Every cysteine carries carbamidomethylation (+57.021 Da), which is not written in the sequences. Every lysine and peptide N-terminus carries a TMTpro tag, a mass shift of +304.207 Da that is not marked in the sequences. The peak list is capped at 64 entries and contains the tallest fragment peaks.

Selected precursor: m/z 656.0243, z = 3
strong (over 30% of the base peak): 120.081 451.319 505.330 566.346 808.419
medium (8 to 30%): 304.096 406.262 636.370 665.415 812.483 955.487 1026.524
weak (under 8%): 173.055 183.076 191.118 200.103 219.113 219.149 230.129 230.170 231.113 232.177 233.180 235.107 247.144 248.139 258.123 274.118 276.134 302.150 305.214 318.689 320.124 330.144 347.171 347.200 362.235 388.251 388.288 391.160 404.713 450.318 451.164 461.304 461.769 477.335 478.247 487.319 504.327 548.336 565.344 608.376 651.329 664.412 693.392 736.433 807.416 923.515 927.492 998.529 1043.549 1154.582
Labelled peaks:
ion	m/z
y1 +K	451.319
y2 +D	566.346
y3 +V	665.415
y4 +F	812.483
b1 +T	406.262
b2 +V	505.330
b3 +M	636.370
b4 +G	693.392
b5 +D	808.419
b6 +F	955.487
b7 +A	1026.524
b8 +Q	1154.582
y2-18	548.336
y5-17	923.515
y5-18^2+	461.769
b2-18	487.319
a2	477.335
a3	608.376
a6	927.492
a7	998.529
GD internal	173.055
FA-28 internal	191.118
AQ internal	200.103
FA internal	219.113
FV-28 internal	219.149
FV internal	247.144
QF-28 internal	248.139
QF internal	276.134
MGD internal	304.096
GDF internal	320.124
FAQ internal	347.171
GDFA internal	391.160
MGDF internal	451.164
Imm-F	120.081
tag ion	305.214
Putative peptide: TVMGDFAQFVDK
Match confidence: very high
Calculated mass: 1965.0527 Da
Explained intensity: 88%
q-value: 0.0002
Protein's organism: Rattus norvegicus
Stretches of unproven order: none

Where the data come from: The analysed material came from Rattus norvegicus. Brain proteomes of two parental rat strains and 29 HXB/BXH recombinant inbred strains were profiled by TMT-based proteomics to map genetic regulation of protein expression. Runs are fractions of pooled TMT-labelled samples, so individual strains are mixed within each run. Conditions of this sample: material: whole brain. Digestion: trypsin. These are HCD spectra acquired on Orbitrap Fusion.